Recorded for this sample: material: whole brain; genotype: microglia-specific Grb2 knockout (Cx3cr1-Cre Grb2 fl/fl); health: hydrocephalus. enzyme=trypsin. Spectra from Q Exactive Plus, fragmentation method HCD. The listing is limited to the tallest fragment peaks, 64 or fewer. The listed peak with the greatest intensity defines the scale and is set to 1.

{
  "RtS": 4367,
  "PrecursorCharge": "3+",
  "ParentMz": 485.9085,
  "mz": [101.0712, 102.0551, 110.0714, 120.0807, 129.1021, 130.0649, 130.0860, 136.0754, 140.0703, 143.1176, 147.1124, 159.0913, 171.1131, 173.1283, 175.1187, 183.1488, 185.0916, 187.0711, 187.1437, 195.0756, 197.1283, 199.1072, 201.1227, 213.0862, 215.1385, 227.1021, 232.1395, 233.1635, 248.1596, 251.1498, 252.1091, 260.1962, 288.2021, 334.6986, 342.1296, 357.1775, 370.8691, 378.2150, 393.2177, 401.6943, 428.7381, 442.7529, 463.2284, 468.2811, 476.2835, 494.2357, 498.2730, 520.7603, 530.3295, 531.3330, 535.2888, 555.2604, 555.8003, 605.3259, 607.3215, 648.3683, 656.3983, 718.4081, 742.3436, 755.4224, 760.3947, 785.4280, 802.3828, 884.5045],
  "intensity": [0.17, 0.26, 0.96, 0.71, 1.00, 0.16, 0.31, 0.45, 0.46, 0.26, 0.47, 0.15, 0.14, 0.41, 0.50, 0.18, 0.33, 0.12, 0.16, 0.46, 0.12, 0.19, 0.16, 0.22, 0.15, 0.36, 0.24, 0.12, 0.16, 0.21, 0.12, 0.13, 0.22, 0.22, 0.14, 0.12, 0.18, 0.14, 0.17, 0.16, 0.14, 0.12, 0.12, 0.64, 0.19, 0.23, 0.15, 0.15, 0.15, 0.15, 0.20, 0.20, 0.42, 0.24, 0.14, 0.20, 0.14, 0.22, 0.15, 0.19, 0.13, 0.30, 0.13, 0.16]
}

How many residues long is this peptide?
The peptide is 12 residues long.

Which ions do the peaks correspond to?
y1 (147.11), y2 (248.16), y4 (535.29), y5 (648.37), y6 (785.43), y6++ (393.22), y7 (884.50), y7++ (442.75), y9++ (555.80), y9+++ (370.87), y1-H2O (129.10), y1-NH3 (130.09), y8-H2O++ (498.27), b2-H2O (213.09), a1 (102.06), DPE internal (342.13), PEVH internal (463.23), H immonium (110.07), W immonium (159.09)

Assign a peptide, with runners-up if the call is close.
ETDPEVHLTWTK (99%)
Probably co-isolated: HNEIIKLETSIR, charge 3, m/z 484.94; its peaks: y1 (175.12), b2 (252.11), y2 (288.20), y4 (476.28), b4 (494.24), y5 (605.33), b5 (607.32), y6 (718.41)